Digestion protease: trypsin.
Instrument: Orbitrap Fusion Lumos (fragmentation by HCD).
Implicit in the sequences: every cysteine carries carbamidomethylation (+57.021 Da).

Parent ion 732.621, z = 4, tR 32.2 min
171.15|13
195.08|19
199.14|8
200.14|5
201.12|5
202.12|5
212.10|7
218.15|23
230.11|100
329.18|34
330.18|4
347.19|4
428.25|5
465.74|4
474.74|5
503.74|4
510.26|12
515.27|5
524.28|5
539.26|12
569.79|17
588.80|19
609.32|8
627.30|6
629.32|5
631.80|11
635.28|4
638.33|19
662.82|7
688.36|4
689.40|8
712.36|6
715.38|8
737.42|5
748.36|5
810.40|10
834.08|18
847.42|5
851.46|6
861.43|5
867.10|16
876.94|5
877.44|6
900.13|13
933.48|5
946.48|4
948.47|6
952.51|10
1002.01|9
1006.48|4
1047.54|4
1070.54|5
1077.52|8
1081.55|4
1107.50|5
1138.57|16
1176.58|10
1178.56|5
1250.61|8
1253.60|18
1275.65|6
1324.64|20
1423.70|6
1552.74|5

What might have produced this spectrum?
TQVVAGTMHHLTVEVADGETNKVYEAK [0.99]

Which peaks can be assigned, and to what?
* 230.11 = b2
* 329.18 = b3
* 218.15 = y2
* 1324.64 = y12
* 834.08 = y23^3+
* 1253.60 = y11
* 569.79 = y10^2+
* 867.10 = y24^3+
* 1138.57 = y10
* 171.15 = int. VV-28
* 900.13 = y25^3+
* 510.26 = y4
* 810.40 = y22^3+
* 952.51 = y8
* 1002.01 = y18^2+
* 1250.61 = y23^2+
* 609.32 = y5
* 199.14 = int. VV
* 662.82 = y12^2+
* 212.10 = b2-18
* 627.30 = y11^2+
* 712.36 = y13^2+
* 877.44 = y16^2+ iso1
* 851.46 = y7
* 1423.70 = y13
* 202.12 = a2
* 201.12 = y2-17
* 737.42 = y6
* 200.14 = y2-18
* 876.94 = y16^2+
* 1070.54 = y19^2+
* 933.48 = y17^2+
* 428.25 = b4
* 1552.74 = y14
* 1081.55 = y9
* 688.36 = b13^2+
* 347.19 = y3